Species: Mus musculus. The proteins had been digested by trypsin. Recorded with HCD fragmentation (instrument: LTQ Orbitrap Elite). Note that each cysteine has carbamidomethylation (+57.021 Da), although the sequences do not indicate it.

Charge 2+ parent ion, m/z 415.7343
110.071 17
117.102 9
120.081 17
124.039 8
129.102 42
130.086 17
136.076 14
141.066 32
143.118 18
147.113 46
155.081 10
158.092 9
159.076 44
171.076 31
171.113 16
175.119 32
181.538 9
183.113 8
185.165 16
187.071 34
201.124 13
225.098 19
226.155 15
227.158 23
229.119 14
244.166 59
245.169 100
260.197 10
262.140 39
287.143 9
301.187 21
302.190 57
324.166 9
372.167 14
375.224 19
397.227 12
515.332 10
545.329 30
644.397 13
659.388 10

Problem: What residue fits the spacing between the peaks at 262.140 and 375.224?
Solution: The difference is 113.084, which corresponds to leucine or isoleucine (L/I), residue mass 113.084.

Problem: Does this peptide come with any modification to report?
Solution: Modifications to report: none.

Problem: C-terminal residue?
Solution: Lysine, i.e. K.

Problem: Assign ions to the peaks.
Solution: y1 +K 147.113; y2 +D 262.140; y3 +L 375.224; y5 +GL 545.329; y6 +V 644.397; b2 +GE 187.071; y1-H2O 129.102; y1-NH3 130.086; a2 159.076

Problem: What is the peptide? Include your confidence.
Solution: GEVGLLDK (firm)

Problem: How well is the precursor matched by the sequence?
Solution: The calculated m/z equals 415.7345; accordingly, the error equals -0.6 ppm.

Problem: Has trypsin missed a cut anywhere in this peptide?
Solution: No missed sites.